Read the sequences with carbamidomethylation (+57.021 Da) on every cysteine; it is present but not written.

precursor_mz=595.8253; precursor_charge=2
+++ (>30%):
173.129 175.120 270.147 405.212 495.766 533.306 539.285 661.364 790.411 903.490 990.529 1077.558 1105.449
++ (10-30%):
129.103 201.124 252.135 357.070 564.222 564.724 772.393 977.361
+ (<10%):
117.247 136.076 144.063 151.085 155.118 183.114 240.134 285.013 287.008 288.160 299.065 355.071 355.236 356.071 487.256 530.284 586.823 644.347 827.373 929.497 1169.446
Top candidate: ISSIEQKTER
Match confidence: 99%
Chemical formula: C49H87N15O19; Theoretical neutral mass: 1189.6303 Da; Mass error: +4.9 ppm; Explained intensity: 74%; Species: Homo sapiens; Precursor neutral mass: 1189.636 Da; Residues whose order the peaks leave open: T8-E9
Matched peaks:
- 790.411: y6
- 661.364: y5
- 990.529: y8
- 539.285: y9++
- 173.129: a2
- 495.766: y8++
- 533.306: y4
- 405.212: y3
- 903.490: y7
- 270.147: b3-H2O
- 1077.558: y9
- 175.120: y1
- 201.124: b2
- 772.393: y6-H2O
- 530.284: b5
- 183.114: b2-H2O
- 487.256: y8-NH3++
- 644.347: y5-NH3
- 586.823: p-H2O++
- 288.160: b3

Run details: The sample comes from Homo sapiens. Fragmentation was done with HCD.